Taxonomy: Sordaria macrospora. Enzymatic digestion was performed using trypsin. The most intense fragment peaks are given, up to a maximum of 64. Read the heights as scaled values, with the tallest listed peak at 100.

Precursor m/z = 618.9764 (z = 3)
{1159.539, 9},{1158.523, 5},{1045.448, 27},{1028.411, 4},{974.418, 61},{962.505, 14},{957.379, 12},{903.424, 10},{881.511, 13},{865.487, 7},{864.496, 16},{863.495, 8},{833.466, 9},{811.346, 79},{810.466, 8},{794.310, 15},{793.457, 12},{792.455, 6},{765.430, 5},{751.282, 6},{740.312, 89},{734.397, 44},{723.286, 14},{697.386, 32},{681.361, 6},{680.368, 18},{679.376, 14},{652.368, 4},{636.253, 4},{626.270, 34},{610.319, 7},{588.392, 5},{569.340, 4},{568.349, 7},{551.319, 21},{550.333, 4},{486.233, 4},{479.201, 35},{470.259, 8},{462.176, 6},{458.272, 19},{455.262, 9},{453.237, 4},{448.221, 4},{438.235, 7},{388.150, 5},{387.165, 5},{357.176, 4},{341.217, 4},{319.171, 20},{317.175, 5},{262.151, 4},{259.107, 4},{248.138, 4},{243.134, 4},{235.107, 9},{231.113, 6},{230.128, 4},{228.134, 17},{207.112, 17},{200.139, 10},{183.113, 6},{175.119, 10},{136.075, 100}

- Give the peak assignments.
  * 175.12 = y1
* 262.15 = y2
* 319.17 = y3
* 479.20 = y4
* 626.27 = y5
* 740.31 = y6
* 811.35 = y7
* 974.42 = y8
* 1045.45 = y9
* 1158.52 = y10
* 228.13 = b2
* 341.22 = b3
* 455.26 = b4
* 568.35 = b5
* 697.39 = b6
* 810.47 = b7
* 881.51 = b8
* 462.18 = y4-NH3
* 723.29 = y6-NH3
* 957.38 = y8-NH3
* 1028.41 = y9-NH3
* 438.24 = b4-NH3
* 550.33 = b5-H2O
* 551.32 = b5-NH3
* 679.38 = b6-H2O
* 680.37 = b6-NH3
* 792.46 = b7-H2O
* 863.50 = b8-H2O
* 200.14 = a2
* 207.11 = int. AY-CO
* 235.11 = int. AY
* 243.13 = int. LE
* 357.18 = int. NLE
* 470.26 = int. LNLE
* 136.08 = Y immonium

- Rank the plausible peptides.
  QVLNLELAYANFC[+57.0215]GSR
Posterior probability: 99%

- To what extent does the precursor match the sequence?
  The calculated m/z equals 618.9771; accordingly, the error equals -1.1 ppm.